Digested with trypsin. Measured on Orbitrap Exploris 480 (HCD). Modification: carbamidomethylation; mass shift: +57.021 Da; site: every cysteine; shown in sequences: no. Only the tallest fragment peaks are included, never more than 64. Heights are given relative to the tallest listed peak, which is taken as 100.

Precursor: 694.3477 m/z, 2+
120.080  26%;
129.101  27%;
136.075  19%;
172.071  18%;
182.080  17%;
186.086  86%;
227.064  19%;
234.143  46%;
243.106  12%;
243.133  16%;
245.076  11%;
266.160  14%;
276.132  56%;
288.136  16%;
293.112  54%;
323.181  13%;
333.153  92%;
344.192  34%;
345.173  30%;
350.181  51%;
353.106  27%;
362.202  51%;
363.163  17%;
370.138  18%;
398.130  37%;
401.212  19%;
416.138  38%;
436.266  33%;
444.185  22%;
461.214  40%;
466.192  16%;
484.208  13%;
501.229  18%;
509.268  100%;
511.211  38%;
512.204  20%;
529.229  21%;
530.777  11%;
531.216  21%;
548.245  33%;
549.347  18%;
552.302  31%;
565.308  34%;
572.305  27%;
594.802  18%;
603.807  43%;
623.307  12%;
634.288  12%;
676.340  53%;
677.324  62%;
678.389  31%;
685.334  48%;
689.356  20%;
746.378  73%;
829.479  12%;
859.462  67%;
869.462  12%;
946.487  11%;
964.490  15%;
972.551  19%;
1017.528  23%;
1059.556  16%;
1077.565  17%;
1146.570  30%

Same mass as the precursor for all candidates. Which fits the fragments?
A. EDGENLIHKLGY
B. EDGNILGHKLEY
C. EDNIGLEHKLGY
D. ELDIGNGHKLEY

Choose B, EDGNILGHKLEY.

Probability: 99%
Ion assignments:
  746.378 y6
  859.462 y7
  293.112 y2-H2O
  685.334 precursor-H2O++
  603.807 b11++
  416.138 b4
  511.211 b5-H2O
  398.130 b4-H2O
  436.266 LGHK internal
  552.302 y4
  572.305 y10++
  529.229 b5
  689.356 y5
  512.204 b5-NH3
  136.075 immonium Y
  227.064 b2-H2O
  972.551 y8
  594.802 b11-H2O++
  501.229 a5
  182.080 y1
  1077.565 b10
  1059.556 b10-H2O
  964.490 b9
  323.181 GHK internal
  946.487 b9-H2O
  245.076 b2
  530.777 b10-NH3++